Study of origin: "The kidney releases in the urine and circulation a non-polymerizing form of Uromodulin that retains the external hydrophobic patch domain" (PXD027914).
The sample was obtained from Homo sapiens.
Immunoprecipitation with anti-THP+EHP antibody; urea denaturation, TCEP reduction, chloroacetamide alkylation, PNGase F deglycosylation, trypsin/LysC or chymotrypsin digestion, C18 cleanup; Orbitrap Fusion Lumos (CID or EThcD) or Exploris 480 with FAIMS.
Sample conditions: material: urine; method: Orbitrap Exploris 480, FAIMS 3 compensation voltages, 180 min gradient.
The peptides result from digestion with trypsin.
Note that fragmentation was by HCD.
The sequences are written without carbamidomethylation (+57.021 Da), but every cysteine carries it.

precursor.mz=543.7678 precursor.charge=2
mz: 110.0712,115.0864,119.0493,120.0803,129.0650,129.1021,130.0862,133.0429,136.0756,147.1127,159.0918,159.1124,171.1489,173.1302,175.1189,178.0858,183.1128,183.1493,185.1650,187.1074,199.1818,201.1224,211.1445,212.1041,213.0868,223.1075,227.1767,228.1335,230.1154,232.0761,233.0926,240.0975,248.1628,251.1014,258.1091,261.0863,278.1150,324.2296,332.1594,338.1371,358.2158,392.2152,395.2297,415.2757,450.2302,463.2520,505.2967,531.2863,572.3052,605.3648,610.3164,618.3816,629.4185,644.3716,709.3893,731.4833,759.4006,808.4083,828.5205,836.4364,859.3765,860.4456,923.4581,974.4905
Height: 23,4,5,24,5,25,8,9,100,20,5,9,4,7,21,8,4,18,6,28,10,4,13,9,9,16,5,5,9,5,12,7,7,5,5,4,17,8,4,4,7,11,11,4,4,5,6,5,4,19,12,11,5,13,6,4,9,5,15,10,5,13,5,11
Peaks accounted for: 147.1127 y1 +K; 248.1628 y2 +T; 395.2297 y3 +F; 605.3648 y5 +PI; 836.4364 y7 +AC; 923.4581 y8 +S; 251.1014 b2 +YS; 129.1021 y1-H2O; 130.0862 y1-NH3; 233.0926 b2-H2O; 223.1075 a2; 120.0803 imm F; 133.0429 imm C(cam); 136.0756 imm Y
Leading candidate: YSACPIFTK (near certain, 99%)
Chemical formula: C50H75N11O14S
Matched intensity: 39%
Bonds covered: 6 of 8
From protein: Beta-defensin 1 (DEFB1, P60022)
Position in protein: 46-54
Cleavage: one end was not made by the enzyme
Order not fixed by the main ion series: A3-C4, P5-I6